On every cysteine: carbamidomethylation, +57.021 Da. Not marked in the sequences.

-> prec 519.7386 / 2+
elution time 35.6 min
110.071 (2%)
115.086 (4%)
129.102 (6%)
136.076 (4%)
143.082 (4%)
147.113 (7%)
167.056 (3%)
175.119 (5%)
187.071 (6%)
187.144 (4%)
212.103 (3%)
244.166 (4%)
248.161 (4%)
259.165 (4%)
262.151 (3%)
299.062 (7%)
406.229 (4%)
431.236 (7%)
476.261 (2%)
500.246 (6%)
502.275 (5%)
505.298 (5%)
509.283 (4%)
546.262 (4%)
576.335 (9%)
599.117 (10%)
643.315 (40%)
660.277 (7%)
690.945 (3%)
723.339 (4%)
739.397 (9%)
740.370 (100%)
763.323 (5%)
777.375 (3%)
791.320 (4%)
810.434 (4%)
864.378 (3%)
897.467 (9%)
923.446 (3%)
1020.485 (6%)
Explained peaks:
147.11	y1
248.16	y2
923.45	y7
500.25	b4
660.28	b5
791.32	b6
129.10	y1-H2O
763.32	a6
Ranked matches:
#1 DRLDCMTK (prob. 90%)
Chemical formula: C40H71N13O15S2 | Theoretical neutral mass: 1037.4634 Da | Precursor mass error: -0.7 ppm | Residues the ladder does not order: R2-D4

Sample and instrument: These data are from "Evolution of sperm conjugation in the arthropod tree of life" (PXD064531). The sample: organism: Cuerna striata; material: spermatostyles (pooled from several males); extract: SDS-PAGE gel slice, in-gel tryptic digest; fraction: gel slice 2. Peptides were produced with trypsin as the protease. Spectra from Orbitrap Fusion Lumos.